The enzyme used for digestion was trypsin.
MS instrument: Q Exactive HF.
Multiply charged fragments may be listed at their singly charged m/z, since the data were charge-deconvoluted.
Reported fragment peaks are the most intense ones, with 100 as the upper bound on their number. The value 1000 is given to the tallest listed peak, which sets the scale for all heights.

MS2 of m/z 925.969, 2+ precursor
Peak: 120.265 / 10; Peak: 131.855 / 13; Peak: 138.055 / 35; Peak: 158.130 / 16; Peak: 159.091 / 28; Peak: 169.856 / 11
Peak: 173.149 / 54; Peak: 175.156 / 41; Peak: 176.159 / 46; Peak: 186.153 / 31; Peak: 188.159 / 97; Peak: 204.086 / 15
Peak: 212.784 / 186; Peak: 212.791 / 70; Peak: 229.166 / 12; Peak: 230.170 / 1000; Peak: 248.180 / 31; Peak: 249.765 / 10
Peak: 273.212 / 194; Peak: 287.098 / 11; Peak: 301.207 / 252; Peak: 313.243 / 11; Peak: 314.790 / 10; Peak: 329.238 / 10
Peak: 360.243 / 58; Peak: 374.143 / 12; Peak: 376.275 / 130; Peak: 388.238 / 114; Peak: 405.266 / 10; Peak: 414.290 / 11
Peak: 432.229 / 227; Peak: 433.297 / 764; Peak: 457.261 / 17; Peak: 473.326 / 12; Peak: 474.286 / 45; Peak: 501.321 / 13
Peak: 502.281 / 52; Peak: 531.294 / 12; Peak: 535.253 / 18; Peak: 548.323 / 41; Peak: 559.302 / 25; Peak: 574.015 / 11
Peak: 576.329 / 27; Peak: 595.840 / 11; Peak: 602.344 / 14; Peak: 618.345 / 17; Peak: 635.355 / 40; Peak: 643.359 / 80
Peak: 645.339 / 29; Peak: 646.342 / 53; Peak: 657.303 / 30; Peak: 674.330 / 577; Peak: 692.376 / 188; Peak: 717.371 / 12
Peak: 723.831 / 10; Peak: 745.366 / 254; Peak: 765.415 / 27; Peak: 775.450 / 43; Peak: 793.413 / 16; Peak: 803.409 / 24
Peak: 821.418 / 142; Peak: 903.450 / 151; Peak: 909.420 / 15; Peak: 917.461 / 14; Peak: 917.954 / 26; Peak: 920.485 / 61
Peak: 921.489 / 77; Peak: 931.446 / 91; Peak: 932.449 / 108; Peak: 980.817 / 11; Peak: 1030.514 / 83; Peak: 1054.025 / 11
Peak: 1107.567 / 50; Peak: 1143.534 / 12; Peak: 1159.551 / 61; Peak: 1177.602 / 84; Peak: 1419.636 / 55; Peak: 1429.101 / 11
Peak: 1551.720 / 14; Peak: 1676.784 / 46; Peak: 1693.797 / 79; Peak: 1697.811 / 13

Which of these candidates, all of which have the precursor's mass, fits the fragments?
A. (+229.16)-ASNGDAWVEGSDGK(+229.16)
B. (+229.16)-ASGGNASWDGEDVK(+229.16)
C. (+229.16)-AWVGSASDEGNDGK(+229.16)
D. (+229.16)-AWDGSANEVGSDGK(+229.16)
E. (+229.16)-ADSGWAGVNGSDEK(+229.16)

Answer: A ((+229.16)-ASNGDAWVEGSDGK(+229.16)). Matches among the b and y ions: 17 for A, 4 for B, 4 for C, 9 for D and 2 for E.

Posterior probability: 99%
Identified fragments: 159.091 immonium W, 230.170 tag ion, 273.212 a1, 287.098 int. NGD, 301.207 b1, 360.243 a2, 376.275 y1, 388.238 b2, 433.297 y2, 474.286 a3, 502.281 b3, 531.294 y3-NH3, 548.323 y3, 559.302 b4, 635.355 y4, 657.303 b5-NH3, 674.330 b5, 692.376 y5, 717.371 a6, 723.831 y12-NH3++, 745.366 b6, 803.409 y6-H2O, 821.418 y6, 903.450 a7, 917.461 parent-NH3++, 920.485 y7, 931.446 b7, 1030.514 b8, 1159.551 b9, 1177.602 y9